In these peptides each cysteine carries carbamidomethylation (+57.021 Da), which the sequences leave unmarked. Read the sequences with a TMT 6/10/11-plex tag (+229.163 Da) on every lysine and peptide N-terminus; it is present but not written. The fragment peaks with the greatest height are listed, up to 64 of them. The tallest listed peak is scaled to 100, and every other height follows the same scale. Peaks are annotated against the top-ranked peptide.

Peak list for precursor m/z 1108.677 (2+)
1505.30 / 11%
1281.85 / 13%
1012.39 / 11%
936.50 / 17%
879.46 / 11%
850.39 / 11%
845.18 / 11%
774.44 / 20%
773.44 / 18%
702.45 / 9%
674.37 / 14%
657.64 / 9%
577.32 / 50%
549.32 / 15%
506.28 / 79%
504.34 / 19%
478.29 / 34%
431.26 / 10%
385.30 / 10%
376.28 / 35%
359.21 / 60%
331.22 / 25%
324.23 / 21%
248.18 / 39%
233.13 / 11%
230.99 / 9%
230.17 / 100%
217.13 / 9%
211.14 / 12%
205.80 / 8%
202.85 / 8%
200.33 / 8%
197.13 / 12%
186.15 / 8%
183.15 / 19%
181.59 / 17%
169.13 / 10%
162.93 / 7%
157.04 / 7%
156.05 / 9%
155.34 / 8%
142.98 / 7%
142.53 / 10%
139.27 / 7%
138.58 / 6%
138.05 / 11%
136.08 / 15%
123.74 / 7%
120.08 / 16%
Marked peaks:
- y(1), 376.28
- y(2), 504.34
- b(1), 359.21
- b(2), 506.28
- b(3), 577.32
- b(4), 674.37
- b(5), 773.44
- b(6), 936.50
- a(1), 331.22
- a(2), 478.29
- a(3), 549.32
- PV-CO internal, 169.13
- PI-CO internal, 183.15
- PV internal, 197.13
- PI internal, 211.14
- PIL internal, 324.23
- imm. F, 120.08
- imm. Y, 136.08
- tag ion, 230.17
Suggested sequence: EFAPVYPILVQLLQK (99%)
Modified residues: only the fixed ones | Elemental formula: C102[13C]8H176N20[15N]2O25 | Calculated monoisotopic mass: 2215.3386 Da | Matched intensity: 64% | Bonds covered: 8 of 14 | From protein: Conserved oligomeric Golgi complex subunit 5 (rCG_61786, A6HB54) | Position in protein: 734-748 | Organism: Rattus norvegicus | Measured neutral mass: 2215.339 Da

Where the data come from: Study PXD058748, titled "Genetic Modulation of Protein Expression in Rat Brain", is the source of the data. The material is from Rattus norvegicus. Sample conditions: material: whole brain. Digested with trypsin. Spectra were acquired by HCD fragmentation; the instrument was Orbitrap Fusion.